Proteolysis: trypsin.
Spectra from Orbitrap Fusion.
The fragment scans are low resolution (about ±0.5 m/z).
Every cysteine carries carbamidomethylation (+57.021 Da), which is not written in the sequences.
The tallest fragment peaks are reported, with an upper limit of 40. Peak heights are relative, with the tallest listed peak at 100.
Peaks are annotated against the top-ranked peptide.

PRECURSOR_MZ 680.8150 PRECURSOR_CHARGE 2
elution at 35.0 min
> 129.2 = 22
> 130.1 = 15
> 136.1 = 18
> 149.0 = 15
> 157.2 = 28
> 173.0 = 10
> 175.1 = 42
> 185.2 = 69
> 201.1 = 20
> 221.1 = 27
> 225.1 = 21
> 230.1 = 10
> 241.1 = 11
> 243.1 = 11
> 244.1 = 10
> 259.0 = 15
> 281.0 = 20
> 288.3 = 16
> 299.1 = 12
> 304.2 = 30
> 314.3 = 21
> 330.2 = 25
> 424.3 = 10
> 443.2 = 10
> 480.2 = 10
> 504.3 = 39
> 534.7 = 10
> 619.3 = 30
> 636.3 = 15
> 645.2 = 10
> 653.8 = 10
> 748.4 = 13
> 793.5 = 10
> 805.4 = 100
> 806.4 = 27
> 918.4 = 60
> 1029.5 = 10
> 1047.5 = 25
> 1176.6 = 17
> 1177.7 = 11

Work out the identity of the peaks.
- y1 +R, 175.1
- y2 +E, 304.2
- y4 +AE, 504.3
- y5 +D, 619.3
- y6 +E, 748.4
- y7 +G, 805.4
- y8 +L, 918.4
- y9 +E, 1047.5
- y10 +E, 1176.6
- b2 +LA, 185.2
- b3 +E, 314.3
- b4 +E, 443.2
- y9-H2O, 1029.5
- a2 or y1-H2O, 157.2
- y7 iso1, 806.4
- y10 iso1, 1177.7

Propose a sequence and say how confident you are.
LAEELGEDAEER [confident, 99%]

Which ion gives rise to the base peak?
The ion observed at m/z 805.4 is y7. It represents the last 7 residues (GEDAEER), charge 1+.

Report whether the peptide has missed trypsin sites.
No missed cleavages.

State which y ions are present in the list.
y1, y2, y4, y5, y6, y7, y8, y9 and y10.

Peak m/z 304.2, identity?
That's y2 at m/z 304.2, in other words the last 2 residues (ER), charge 1+.